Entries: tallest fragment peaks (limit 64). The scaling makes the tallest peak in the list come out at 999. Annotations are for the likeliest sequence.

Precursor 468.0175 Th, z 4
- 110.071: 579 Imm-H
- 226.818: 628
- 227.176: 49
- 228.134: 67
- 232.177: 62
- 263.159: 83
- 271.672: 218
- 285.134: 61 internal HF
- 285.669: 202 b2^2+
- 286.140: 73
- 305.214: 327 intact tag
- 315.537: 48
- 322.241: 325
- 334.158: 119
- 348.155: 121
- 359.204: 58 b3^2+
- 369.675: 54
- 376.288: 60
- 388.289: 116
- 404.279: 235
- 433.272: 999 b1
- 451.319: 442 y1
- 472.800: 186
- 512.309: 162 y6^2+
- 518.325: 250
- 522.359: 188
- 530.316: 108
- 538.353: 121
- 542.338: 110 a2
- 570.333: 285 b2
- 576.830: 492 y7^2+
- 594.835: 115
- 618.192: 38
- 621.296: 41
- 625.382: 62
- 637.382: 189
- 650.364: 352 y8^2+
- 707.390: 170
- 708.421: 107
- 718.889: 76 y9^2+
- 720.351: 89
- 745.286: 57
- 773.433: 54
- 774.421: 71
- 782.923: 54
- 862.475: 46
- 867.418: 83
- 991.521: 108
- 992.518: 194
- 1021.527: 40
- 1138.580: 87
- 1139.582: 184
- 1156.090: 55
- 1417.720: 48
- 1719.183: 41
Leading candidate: (tmtpro)-QHFEESSLRK(tmtpro) (near certain)
PTMs: a TMTpro tag on the N-terminus and a TMTpro tag on K10
Monoisotopic mass: 1868.0401 Da
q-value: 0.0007
Observed mass: 1868.041 Da

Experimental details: Enzymatic digestion was performed using trypsin. MS/MS acquired on Orbitrap Fusion Lumos.